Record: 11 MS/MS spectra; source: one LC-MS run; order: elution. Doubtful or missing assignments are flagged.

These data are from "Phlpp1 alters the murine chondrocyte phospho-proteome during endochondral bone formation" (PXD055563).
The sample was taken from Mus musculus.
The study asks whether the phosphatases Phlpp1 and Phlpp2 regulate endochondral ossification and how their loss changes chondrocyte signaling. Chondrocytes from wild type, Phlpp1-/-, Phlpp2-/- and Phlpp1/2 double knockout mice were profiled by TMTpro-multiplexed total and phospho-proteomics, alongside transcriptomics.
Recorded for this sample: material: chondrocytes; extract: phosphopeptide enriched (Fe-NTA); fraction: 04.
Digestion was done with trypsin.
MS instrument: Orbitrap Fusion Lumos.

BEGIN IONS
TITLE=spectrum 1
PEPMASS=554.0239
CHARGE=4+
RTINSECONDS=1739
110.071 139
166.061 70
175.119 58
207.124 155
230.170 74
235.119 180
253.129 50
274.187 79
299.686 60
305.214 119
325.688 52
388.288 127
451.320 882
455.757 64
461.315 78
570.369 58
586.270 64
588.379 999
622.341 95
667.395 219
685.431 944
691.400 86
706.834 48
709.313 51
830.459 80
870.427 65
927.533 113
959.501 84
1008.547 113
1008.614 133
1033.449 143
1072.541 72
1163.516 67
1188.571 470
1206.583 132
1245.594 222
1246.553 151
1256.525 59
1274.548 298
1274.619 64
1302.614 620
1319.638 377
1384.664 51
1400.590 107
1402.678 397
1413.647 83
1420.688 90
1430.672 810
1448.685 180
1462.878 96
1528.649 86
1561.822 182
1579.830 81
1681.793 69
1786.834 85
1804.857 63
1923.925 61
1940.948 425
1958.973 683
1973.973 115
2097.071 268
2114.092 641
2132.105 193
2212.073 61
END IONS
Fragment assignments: y(1) +K[+304.2071] 451.32, y(2) +H 588.38, y(3) +P 685.43, y(6) +GGQ 927.53, b(1) +[+304.2071]-R 461.32, b(6)^2 586.27, b(9) +DGG 1400.59, b(10) +Q 1528.65, y(2)-H2O 570.37, y(6)-NH3^2 455.76, b(3)-H3PO4 667.40, b(4)-H3PO4 830.46, b(5)-H3PO4 959.50, b(7)-H3PO4 1188.57, b(8)-H3PO4 1245.59, b(9)-H3PO4 1302.61, b(10)-H3PO4 1430.67, int. PH-CO 207.12, int. PH 235.12, Imm-H 110.07, tag ion 305.21
Suggested sequence: [+304.2071]-RHS[+79.9663]YENDGGQPHK[+304.2071]
Chance of being right: 99%

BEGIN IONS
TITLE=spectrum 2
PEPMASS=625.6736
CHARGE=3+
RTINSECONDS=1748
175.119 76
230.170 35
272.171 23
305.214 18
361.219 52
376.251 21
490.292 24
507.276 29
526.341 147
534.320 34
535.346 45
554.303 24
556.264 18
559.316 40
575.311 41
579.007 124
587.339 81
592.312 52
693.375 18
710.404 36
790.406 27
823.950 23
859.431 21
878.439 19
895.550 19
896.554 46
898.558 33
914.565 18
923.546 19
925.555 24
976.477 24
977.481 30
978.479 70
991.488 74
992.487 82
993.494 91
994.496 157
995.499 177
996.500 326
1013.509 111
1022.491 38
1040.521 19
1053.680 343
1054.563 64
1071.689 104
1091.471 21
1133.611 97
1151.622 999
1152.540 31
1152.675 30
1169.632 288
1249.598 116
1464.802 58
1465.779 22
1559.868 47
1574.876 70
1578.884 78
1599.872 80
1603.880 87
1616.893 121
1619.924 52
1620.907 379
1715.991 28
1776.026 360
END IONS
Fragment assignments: y(1) +R 175.12, y(2) +P 272.17, b(5)^2 534.32, y(7)-H3PO4 710.40, y(11)-H3PO4 1040.52, tag ion 305.21
Suggested sequence: [+304.2071]-K[+304.2071]AGSDAAAS[+79.9663]RPR
Chance of being right: 90%

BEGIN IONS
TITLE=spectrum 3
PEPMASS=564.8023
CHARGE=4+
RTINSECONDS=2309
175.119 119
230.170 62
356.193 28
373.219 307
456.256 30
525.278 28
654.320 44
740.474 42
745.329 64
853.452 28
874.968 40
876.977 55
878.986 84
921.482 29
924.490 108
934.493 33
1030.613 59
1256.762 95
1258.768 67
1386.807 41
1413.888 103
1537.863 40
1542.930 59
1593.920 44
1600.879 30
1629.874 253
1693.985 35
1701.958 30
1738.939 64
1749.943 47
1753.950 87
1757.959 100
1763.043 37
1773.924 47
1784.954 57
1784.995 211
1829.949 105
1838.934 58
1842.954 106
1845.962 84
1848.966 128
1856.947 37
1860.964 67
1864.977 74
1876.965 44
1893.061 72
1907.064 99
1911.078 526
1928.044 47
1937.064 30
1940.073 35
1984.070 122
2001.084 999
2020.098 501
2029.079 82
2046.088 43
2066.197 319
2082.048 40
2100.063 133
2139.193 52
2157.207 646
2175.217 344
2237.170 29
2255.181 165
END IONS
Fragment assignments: y(1) +R 175.12, y(3) +PT 373.22, b(4) 1413.89, b(5) +E 1542.93, y(3)-NH3 356.19, y(4)-H3PO4 456.26, y(6)-H3PO4 745.33
Suggested sequence: [+304.2071]-K[+304.2071]EK[+304.2071]DEC[+57.0215]T[+79.9663]PTR
Chance of being right: 90%

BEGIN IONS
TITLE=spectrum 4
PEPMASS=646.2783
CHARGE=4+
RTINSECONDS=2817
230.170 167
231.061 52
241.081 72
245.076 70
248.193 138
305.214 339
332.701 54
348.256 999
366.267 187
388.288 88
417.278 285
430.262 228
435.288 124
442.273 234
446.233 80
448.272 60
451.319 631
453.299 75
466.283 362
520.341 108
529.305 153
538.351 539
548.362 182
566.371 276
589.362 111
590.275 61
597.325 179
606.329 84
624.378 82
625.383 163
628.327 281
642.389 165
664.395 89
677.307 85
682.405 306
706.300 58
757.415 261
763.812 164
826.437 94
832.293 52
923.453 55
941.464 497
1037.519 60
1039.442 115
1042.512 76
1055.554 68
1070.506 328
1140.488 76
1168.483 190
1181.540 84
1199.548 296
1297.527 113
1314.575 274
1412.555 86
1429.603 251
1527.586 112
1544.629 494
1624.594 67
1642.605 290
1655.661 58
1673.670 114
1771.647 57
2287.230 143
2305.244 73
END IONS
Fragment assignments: y(1) +K[+304.2071] 451.32, y(2) +S 538.35, y(3) +S 625.38, y(4) +G 682.41, b(1) +[+304.2071]-H 442.27, b(2) +S 529.31, b(3) +L 642.39, b(4) +D 757.42, b(6) +S[+79.9663]D 1039.44, b(7) +E 1168.48, b(8) +E 1297.53, b(9) +D 1412.56, b(10) +D 1527.59, b(11) +D 1642.61, b(12) +E 1771.65, y(2)-H2O 520.34, y(4)-H2O 664.40, y(4)-H2O^2 332.70, y(11)-NH3^2 763.81, b(3)-H2O 624.38, b(5)-H3PO4 826.44, b(6)-H3PO4 941.46, b(7)-H3PO4 1070.51, b(8)-H3PO4 1199.55, b(9)-H3PO4 1314.58, b(10)-H3PO4 1429.60, b(11)-H3PO4 1544.63, b(11)-H2O 1624.59, b(12)-H3PO4 1673.67, a(7) 1140.49, int. DD 231.06, int. DE 245.08, tag ion 305.21
Suggested sequence: [+304.2071]-HSLDS[+79.9663]DEEDDDEEGSSK[+304.2071]
Chance of being right: 99%

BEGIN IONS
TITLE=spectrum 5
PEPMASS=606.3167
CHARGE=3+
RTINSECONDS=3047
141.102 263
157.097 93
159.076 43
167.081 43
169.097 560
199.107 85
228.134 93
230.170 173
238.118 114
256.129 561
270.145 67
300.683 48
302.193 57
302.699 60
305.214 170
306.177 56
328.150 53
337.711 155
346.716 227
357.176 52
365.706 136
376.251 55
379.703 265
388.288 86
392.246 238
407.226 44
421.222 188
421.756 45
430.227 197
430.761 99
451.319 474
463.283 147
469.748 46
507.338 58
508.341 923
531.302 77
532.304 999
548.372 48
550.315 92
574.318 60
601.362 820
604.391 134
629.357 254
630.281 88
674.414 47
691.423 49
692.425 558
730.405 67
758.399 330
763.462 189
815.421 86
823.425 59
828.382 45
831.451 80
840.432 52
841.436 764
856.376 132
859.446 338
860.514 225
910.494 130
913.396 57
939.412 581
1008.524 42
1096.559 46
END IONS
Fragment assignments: y(1) +K[+304.2071] 451.32, y(2) +G 508.34, y(4) +SP 692.43, y(4)^2 346.72, y(5) +A 763.46, y(6) +P 860.51, y(6)^2 430.76, b(1) +[+304.2071]-S 392.25, b(2) +A 463.28, b(3) +S[+79.9663] 630.28, b(5) +PE 856.38, y(4)-H2O 674.41, y(4)-H2O^2 337.71, y(6)-H2O^2 421.76, b(3)-H3PO4 532.30, b(4)-H3PO4 629.36, b(5)-H3PO4 758.40, b(6)-H3PO4 859.45, b(6)-H2O 939.41, a(5) 828.38, int. PA-CO 141.10, int. AS 159.08, int. PA 169.10, int. TP 199.11, int. PAS-H2O 238.12, int. PAS 256.13, int. TPA 270.15, int. PET 328.15, int. TPAS 357.18, tag ion 305.21
Suggested sequence: [+304.2071]-SAS[+79.9663]PETPASPGK[+304.2071]
Chance of being right: 99%

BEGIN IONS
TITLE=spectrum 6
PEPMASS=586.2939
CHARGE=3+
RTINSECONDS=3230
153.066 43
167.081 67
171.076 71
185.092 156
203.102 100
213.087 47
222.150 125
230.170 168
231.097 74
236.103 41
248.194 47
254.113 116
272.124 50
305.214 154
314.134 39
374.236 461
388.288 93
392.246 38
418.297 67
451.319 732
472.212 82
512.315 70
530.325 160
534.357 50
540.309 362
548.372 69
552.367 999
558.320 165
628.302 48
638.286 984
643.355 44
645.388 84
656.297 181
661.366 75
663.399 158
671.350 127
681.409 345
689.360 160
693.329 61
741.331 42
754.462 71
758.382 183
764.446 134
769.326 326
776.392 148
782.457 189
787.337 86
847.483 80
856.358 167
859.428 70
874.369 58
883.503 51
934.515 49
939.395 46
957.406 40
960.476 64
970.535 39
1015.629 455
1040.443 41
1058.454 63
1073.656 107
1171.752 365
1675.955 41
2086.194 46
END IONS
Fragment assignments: y(1) +K[+304.2071] 451.32, y(2) +T 552.37, y(3) +E 681.41, y(4) +T 782.46, y(5) +T 883.50, y(6) +S 970.54, b(1) +[+304.2071]-S[+79.9663] 472.21, b(3) +PS 656.30, b(4) +M 787.34, b(5) +S 874.37, y(2)-H2O 534.36, y(3)-H2O 663.40, y(4)-H2O 764.45, b(3)-H3PO4 558.32, b(3)-H2O 638.29, b(4)-H3PO4 689.36, b(4)-H2O 769.33, b(5)-H3PO4 776.39, b(5)-H2O 856.36, b(6)-H2O 957.41, b(7)-H2O 1058.45, a(3) 628.30, int. PS-H2O 167.08, int. PS 185.09, int. TT 203.10, int. TE-H2O 213.09, int. TE 231.10, tag ion 305.21
Suggested sequence: [+304.2071]-S[+79.9663]PSMSTTETK[+304.2071]
Chance of being right: 99%

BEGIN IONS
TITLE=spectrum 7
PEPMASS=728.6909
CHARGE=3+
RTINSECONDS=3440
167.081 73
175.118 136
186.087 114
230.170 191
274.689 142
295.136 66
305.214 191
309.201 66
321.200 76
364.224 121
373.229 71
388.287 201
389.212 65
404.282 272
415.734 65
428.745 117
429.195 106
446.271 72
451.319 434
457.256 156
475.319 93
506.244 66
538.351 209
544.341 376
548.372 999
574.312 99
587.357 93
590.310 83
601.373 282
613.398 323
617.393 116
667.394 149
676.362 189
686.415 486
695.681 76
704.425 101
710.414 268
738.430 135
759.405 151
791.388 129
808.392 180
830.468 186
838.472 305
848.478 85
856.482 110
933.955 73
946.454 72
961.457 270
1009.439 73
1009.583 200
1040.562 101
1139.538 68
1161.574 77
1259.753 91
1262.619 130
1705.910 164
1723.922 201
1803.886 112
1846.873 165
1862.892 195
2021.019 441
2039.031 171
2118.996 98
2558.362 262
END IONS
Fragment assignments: y(1) +K[+304.2071] 451.32, y(2) +P 548.37, y(2)^2 274.69, y(6) 946.45, b(1) +[+304.2071]-V 404.28, b(2) +A 475.32, b(8) 1139.54, y(3)-H3PO4 617.39, y(3)-H3PO4^2 309.20, y(4)-H3PO4 704.43, y(6)-H3PO4 848.48, b(3)-H3PO4 544.34, b(5)-H2O 808.39, b(6)-H3PO4 856.48, tag ion 305.21
Suggested sequence: [+304.2071]-VAS[+79.9663]PSQGQVGSSS[+79.9663]PK[+304.2071]
Chance of being right: 98%

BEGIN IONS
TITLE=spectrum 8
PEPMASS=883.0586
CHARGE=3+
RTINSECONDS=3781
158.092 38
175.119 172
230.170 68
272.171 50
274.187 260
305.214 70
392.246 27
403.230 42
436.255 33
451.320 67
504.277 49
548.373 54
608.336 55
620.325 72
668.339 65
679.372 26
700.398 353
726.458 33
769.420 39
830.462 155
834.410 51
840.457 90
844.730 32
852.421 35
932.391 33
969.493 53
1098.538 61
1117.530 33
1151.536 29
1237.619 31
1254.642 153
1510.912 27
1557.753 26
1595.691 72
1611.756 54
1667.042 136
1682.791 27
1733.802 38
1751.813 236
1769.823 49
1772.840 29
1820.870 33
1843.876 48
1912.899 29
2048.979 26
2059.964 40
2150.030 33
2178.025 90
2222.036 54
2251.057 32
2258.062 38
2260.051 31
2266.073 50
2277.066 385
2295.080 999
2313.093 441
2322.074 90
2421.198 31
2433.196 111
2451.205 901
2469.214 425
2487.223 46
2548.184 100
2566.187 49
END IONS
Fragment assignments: y(1) +R 175.12, y(2) +V 274.19, y(3) +E 403.23, y(4) +T 504.28, y(6) +PV 700.40, b(1) +[+304.2071]-S 392.25, y(1)-NH3 158.09, y(7)-H3PO4 769.42, y(8)-H3PO4 840.46, y(9)-H3PO4 969.49, y(10)-H3PO4 1098.54, y(11)-H3PO4 1254.64, y(14)-H3PO4 1557.75, y(16)-H3PO4 1772.84, y(17)-H3PO4 1843.88, b(3)-H3PO4 608.34, b(4)-H3PO4 679.37, b(12)-H3PO4 1611.76, b(13)-H3PO4 1682.79, tag ion 305.21
Suggested sequence: [+304.2071]-SFS[+79.9663]ASQSTDREEAS[+79.9663]PVTEVR
Chance of being right: 85%
Other candidates: [+304.2071]-S[+79.9663]FSASQSTDREEAS[+79.9663]PVTEVR [5%]
Too few site-determining ions to place the modification firmly.

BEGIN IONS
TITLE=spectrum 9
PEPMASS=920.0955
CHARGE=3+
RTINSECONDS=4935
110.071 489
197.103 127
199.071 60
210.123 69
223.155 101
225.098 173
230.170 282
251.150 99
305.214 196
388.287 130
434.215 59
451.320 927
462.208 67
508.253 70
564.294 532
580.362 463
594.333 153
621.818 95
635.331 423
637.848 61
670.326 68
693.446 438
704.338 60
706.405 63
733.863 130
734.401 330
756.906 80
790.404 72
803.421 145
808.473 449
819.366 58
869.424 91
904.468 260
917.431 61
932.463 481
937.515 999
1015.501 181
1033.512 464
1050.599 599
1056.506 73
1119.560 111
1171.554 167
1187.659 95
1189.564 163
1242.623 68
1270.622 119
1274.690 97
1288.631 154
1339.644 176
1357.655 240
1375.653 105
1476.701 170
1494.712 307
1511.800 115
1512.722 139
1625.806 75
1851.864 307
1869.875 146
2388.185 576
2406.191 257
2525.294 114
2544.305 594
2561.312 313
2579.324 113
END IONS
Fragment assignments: y(1) +K[+304.2071] 451.32, y(2) +E 580.36, y(3) +L 693.45, y(4) +D 808.47, y(5) +E 937.52, y(6) +I 1050.60, y(7) +H 1187.66, y(7)^2 594.33, y(8) +S 1274.69, y(8)^2 637.85, b(3) +[+304.2071]-GSD 564.29, b(4) +A 635.33, b(5) +V 734.40, b(6)-H3PO4 803.42, b(7)-H3PO4 932.46, b(8)-H3PO4 1033.51, a(5) 706.41, int. SH-CO 197.10, int. HI-CO 223.16, int. SH 225.10, int. HI 251.15, Imm-H 110.07, tag ion 305.21
Suggested sequence: [+304.2071]-GSDAVS[+79.9663]ETSS[+79.9663]VSHIEDLEK[+304.2071]
Chance of being right: 50%
Other candidates: [+304.2071]-GSDAVS[+79.9663]ETS[+79.9663]SVSHIEDLEK[+304.2071] [35%]; none of these [15%]
Too few site-determining ions to place the modification firmly.

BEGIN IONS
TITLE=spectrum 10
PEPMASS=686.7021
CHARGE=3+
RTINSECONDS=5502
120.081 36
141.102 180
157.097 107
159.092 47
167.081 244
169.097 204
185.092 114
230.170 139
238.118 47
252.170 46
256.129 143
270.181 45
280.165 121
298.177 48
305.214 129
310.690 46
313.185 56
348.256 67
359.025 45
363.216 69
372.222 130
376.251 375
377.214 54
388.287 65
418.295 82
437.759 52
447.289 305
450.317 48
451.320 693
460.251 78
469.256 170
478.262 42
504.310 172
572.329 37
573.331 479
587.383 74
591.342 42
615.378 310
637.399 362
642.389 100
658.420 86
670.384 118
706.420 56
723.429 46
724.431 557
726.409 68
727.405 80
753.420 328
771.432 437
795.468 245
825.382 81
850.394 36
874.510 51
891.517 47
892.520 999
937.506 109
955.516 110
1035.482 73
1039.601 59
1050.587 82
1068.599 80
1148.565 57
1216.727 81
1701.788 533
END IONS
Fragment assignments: y(1) +K[+304.2071] 451.32, y(2) +W 637.40, y(3) +S 724.43, y(4) +A 795.47, y(5) +P 892.52, b(1) +[+304.2071]-A 376.25, b(2) +Q 504.31, b(3) +S 591.34, y(2)-NH3^2 310.69, y(3)-H2O 706.42, y(5)-H2O 874.51, y(5)-H2O^2 437.76, b(3)-H2O 573.33, b(4)-H2O 670.38, b(5)-H3PO4 771.43, b(7)-H3PO4 955.52, b(7)-H2O 1035.48, b(8)-H3PO4 1068.60, b(8)-H2O 1148.57, a(1) 348.26, int. PA-CO 141.10, int. SP-CO 157.10, int. SP-H2O 167.08, int. PA 169.10, int. SP 185.09, int. PAS-H2O 238.12, int. PAS 256.13, int. PSL-H2O 280.17, int. PSL 298.18, Imm-W 159.09, tag ion 305.21
Suggested sequence: [+304.2071]-AQSPT[+79.9663]PSLPASWK[+304.2071]
Chance of being right: 75%
Other candidates: [+304.2071]-AQS[+79.9663]PTPSLPASWK[+304.2071] [20%]
Too few site-determining ions to place the modification firmly.

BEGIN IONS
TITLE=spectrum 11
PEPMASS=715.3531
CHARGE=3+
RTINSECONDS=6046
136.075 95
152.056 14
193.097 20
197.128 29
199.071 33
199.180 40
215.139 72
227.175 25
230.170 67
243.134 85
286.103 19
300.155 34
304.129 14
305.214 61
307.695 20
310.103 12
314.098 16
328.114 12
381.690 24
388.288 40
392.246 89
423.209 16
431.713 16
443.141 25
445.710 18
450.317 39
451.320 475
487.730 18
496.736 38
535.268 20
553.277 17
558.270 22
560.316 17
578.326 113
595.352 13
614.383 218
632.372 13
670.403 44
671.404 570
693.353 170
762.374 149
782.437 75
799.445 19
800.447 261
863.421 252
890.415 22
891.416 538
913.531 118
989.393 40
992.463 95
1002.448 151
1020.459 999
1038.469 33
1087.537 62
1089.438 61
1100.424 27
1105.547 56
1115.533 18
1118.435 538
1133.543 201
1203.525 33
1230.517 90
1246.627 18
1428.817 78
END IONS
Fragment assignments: y(1) +K[+304.2071] 451.32, y(2) +Y 614.38, y(2)^2 307.70, y(3) +G 671.40, y(4) +E 800.45, y(5) +L 913.53, b(1) +[+304.2071]-S 392.25, b(2) +W 578.33, b(3) +D 693.35, b(5) +S[+79.9663]E 989.39, b(6) +E 1118.44, y(4)-H2O 782.44, b(2)-H2O 560.32, b(4)-H3PO4 762.37, b(5)-H3PO4 891.42, b(6)-H3PO4 1020.46, b(6)-H2O 1100.42, b(7)-H3PO4 1133.54, b(8)-H3PO4 1246.63, int. IL-CO 199.18, int. EI-CO 215.14, int. IL 227.18, int. EI 243.13, int. LEG 300.16, Imm-Y 136.08, tag ion 305.21
Suggested sequence: [+304.2071]-SWDS[+79.9663]EEILEGYK[+304.2071]
Chance of being right: 99%